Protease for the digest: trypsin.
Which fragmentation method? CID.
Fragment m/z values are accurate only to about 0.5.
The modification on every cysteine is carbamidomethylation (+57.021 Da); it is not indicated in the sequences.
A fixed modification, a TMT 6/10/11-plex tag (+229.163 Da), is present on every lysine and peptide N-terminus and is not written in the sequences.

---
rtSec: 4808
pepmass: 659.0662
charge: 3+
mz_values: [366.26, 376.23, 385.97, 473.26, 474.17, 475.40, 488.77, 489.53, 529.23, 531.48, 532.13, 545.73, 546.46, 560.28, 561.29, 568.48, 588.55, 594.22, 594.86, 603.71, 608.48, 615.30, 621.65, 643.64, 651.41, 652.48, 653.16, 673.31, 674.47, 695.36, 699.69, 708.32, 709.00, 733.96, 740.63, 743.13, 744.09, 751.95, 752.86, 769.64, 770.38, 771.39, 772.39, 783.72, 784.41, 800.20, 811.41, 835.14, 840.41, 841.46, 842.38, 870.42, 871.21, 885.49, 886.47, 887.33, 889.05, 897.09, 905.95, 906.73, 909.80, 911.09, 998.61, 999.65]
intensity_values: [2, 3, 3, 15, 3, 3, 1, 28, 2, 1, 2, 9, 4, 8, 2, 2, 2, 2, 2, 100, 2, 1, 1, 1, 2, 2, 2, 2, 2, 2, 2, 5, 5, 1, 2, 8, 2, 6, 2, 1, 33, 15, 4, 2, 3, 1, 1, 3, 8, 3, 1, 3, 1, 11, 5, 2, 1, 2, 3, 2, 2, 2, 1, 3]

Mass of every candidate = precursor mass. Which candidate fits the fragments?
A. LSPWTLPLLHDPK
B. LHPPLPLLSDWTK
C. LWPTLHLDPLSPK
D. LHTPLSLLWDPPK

C, LWPTLHLDPLSPK. Ion types: b and y; matched: 5 for A, 8 for B, 18 for C and 5 for D.

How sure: 0.99
Fragment assignments:
ion	m/z
y1+	376.23
y2+	473.26
y3+	560.28
y4+	673.31
y5+	770.38
y6+	885.49
y8++	568.48
b2+	529.23
b5+	840.41
b6++	489.53
b7++	545.73
b8++	603.71
b10++	708.32
b11++	751.95
b11-H2O++	743.13
y2+ isotope	474.17
y3+ isotope	561.29
y5+ isotope	771.39
b5+ isotope	841.46
y6+ isotope	886.47